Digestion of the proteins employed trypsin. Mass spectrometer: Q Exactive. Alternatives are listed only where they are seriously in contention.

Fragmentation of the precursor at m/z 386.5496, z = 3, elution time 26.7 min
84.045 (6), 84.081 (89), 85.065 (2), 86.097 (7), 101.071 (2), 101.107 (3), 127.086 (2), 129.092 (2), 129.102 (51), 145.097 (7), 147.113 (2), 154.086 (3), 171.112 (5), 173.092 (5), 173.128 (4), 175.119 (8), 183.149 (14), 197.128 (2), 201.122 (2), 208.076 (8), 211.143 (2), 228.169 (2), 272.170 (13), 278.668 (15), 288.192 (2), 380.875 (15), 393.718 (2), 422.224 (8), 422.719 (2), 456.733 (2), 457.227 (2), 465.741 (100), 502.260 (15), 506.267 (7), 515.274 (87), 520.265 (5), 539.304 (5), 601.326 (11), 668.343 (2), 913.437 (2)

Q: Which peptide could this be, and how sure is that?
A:
* KVSGTEQRPR | 0.99

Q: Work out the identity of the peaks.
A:
| m/z | ion |
|---|---|
| 84.045 | immonium E-H2O |
| 84.081 | immonium K-NH3 |
| 101.071 | immonium Q |
| 101.107 | a1 |
| 175.119 | y1 |
| 211.143 | b2-NH3 |
| 228.169 | b2 |
| 272.170 | y2 |
| 278.668 | y4²⁺ |
| 380.875 | precursor-NH3³⁺ |
| 393.718 | y6²⁺ |
| 422.224 | y7²⁺ |
| 456.733 | y8-H2O²⁺ |
| 457.227 | y8-NH3²⁺ |
| 465.741 | y8²⁺ |
| 506.267 | y9-H2O²⁺ |
| 515.274 | y9²⁺ |
| 539.304 | y4-NH3 |
| 668.343 | y5-NH3 |
| 913.437 | y8-NH3 |

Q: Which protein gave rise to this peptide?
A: Large ribosomal subunit protein uL18 (rplR, A0A9R0NRA9), residues 35 to 44.

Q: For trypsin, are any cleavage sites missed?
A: 1, on the C-terminal side of K1.

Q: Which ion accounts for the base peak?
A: For m/z 465.741, the assignment is y8²⁺: the last 8 residues (SGTEQRPR), charge 2+.